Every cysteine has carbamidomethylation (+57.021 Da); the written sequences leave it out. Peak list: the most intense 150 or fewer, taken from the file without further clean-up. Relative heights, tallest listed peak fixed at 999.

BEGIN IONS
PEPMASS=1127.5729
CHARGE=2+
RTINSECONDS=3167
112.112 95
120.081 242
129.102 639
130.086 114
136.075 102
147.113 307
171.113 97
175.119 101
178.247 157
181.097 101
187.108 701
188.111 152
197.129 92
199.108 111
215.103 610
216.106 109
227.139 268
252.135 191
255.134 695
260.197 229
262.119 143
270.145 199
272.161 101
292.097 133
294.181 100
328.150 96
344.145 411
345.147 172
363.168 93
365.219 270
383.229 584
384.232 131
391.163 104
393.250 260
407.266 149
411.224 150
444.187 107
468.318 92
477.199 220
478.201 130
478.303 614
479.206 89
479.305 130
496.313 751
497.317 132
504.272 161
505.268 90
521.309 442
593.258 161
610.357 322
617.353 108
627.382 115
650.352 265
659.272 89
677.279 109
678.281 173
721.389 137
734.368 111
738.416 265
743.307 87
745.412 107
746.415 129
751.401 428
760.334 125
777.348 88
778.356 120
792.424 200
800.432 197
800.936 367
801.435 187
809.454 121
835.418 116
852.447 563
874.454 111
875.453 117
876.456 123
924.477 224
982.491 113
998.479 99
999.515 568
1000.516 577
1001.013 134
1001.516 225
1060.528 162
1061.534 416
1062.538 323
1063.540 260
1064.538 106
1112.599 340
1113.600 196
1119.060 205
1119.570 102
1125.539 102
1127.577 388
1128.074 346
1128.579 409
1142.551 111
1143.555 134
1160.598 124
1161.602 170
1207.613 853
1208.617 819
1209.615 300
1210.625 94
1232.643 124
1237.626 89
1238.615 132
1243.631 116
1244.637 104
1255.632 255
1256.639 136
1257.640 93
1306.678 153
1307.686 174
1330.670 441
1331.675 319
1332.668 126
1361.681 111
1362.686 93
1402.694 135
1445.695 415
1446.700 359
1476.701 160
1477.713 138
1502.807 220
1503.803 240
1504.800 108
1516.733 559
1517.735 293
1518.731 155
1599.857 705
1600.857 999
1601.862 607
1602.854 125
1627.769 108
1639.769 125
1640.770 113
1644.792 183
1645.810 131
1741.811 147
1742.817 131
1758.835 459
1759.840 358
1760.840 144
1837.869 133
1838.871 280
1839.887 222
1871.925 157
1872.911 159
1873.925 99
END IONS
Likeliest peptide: [+26.0157]-IDKLNQADSMIFTTENFLK (0.90)
Monoisotopic mass: 2253.1351 Da
Intensity explained: 52%
Source protein: Chaperone protein DnaK (dnaK, A0A2G8I9B2)
Taxon: Prevotella intermedia
Neutral mass: 2253.131 Da
Stretches of unproven order: I1-D2
What each peak is:
112.112,a1+
120.081,F immonium
129.102,y1-H2O+
130.086,y1-NH3+
147.113,y1+
227.139,a2+
255.134,b2+
260.197,y2+
262.119,int NF
365.219,b3-H2O+
383.229,b3+
384.232,b3+ M+1
391.163,int ENF
407.266,y3+
468.318,a4+
478.303,b4-H2O+
479.305,b4-H2O+ M+1
496.313,b4+
497.317,b4+ M+1
521.309,y4+
610.357,b5+
650.352,y5+
721.389,b6-NH3+
734.368,y6-NH3+
738.416,b6+
751.401,y6+
792.424,b7-NH3+
809.454,b7+
835.418,y7-NH3+
852.447,y7+
924.477,b8+
982.491,y8-NH3+
999.515,y8+
1000.516,y17++
1001.013,y17++ M+1
1001.516,y17++ M+2
1112.599,y9+
1113.600,y9+ M+1
1119.060,parent-NH3++
1119.570,parent-NH3++ M+1
1127.577,parent++
1128.074,parent++ M+1
1128.579,parent++ M+2
1142.551,b10+
1143.555,b10+ M+1
1237.626,b11-H2O+
1238.615,b11-NH3+
1243.631,y10+
1244.637,y10+ M+1
1255.632,b11+
1256.639,b11+ M+1
1257.640,b11+ M+2
1330.670,y11+
1331.675,y11+ M+1
1332.668,y11+ M+2
1402.694,b12+
1445.695,y12+
1446.700,y12+ M+1
1516.733,y13+
1517.735,y13+ M+1
1518.731,y13+ M+2
1627.769,y14-NH3+
1644.792,y14+
1741.811,y15-NH3+
1742.817,y15-NH3+ M+1
1758.835,y15+
1759.840,y15+ M+1
1760.840,y15+ M+2
1871.925,y16+

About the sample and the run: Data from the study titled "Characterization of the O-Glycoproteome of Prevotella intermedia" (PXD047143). The sample was taken from Prevotella intermedia ATCC 25611 = DSM 20706. Experimental condition: strain: ATCC 25611. Digestion protease: trypsin. Which instrument and fragmentation? Orbitrap Fusion Lumos and HCD.